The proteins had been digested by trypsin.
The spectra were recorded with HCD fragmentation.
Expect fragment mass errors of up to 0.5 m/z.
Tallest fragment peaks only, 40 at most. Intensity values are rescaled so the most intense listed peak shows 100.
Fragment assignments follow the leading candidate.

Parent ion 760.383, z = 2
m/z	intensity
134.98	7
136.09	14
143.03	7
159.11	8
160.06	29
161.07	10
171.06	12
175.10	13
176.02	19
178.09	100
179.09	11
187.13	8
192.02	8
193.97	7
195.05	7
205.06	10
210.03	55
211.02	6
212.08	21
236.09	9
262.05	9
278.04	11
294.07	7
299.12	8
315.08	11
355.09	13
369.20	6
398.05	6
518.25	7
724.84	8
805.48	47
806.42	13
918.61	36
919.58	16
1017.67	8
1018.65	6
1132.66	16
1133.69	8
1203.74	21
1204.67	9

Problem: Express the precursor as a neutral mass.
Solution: Taking the proton mass 1.00728 off the m/z and then multiplying by 2 gives 1518.751 Da.

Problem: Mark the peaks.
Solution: y(1) +R (175.10), y(4) +TLE (518.25), y(7) +GTE (805.48), y(8) +I (918.61), y(9) +V (1017.67), y(10) +D (1132.66), y(11) +A (1203.74), b(2)-H2O (171.06), b(3)-H2O (299.12), y(7) isotope (806.42), y(8) isotope (919.58), y(9) isotope (1018.65), y(10) isotope (1133.69), y(11) isotope (1204.67)

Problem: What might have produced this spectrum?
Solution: STQADVIGTETLER (99%)

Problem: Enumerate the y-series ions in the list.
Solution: y1, y4, y7, y8, y9, y10 and y11.

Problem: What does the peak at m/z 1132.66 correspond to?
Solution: m/z 1132.66: y(10), the last 10 residues (DVIGTETLER), charge 1+.

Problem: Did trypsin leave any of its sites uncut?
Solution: The peptide contains none.